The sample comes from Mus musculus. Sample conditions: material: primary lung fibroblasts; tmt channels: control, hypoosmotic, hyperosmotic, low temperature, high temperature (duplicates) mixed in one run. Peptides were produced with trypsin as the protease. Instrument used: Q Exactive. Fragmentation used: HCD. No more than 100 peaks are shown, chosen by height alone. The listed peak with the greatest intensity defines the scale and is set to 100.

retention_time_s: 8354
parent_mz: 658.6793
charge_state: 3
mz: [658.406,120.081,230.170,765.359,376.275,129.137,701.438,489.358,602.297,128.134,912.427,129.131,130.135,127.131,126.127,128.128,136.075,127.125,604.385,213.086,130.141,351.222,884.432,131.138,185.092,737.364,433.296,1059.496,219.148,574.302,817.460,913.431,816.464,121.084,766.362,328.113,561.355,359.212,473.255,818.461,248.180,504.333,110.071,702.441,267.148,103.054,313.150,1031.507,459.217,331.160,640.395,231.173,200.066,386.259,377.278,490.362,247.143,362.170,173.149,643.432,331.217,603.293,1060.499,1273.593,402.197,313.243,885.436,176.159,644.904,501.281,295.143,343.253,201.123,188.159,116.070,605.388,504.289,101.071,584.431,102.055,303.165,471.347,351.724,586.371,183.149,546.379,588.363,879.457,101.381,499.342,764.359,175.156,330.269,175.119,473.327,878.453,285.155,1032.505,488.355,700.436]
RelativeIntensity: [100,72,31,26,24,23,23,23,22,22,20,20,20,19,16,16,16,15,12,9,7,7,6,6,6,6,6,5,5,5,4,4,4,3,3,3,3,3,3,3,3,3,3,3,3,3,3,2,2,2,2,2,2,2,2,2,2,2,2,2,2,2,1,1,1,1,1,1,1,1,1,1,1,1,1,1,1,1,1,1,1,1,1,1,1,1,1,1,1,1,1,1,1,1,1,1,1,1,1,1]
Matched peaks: y_1 at 376.275, y_2 at 489.358, y_3 at 604.385, y_4 at 701.438, y_4++ at 351.222, y_5 at 816.464, b_1 at 359.212, b_2 at 473.255, b_3 at 602.297, b_4 at 765.359, b_5 at 912.427, b_6 at 1059.496, b_8 at 1273.593, y_2-H2O at 471.347, y_3-H2O at 586.371, a_1 at 331.217, a_3 at 574.302, a_4 at 737.364, a_5 at 884.432, a_6 at 1031.507, int(DP-CO) at 185.092, int(DP) at 213.086, int(FV-CO) at 219.148, int(FV) at 247.143, int(FF-CO) at 267.148, int(FF) at 295.143, int(DPD) at 328.113, int(FVD) at 362.170, Imm-E at 102.055, Imm-F at 120.081, Imm-Y at 136.075, intact tag at 230.170, reporter at 126.127, reporter at 127.125, reporter at 127.131, reporter at 128.128, reporter at 128.134, reporter at 129.131, reporter at 129.137, reporter at 130.135, reporter at 130.141, reporter at 131.138, Imm-F M+1 at 121.084, intact tag M+1 at 231.173, y_4++ M+1 at 351.724, y_1 M+1 at 377.278, y_2 M+1 at 490.362, y_3 M+1 at 605.388, y_4 M+1 at 702.441, b_4 M+1 at 766.362, a_5 M+1 at 885.436, b_5 M+1 at 913.431, a_6 M+1 at 1032.505, b_6 M+1 at 1060.499
Proposed peptide: (tmt)-ENEYFFVDPDLK(tmt)
ID confidence: 0.99
Close rivals: n/a
Mass error: -1.4 ppm
Intensity explained: 75%
Cleavages seen: 11 of 11
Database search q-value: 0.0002
Protein: Tyrosine-protein phosphatase non-receptor type 13 (Ptpn13, Q64512)
Location: 613-624
Organism: Mus musculus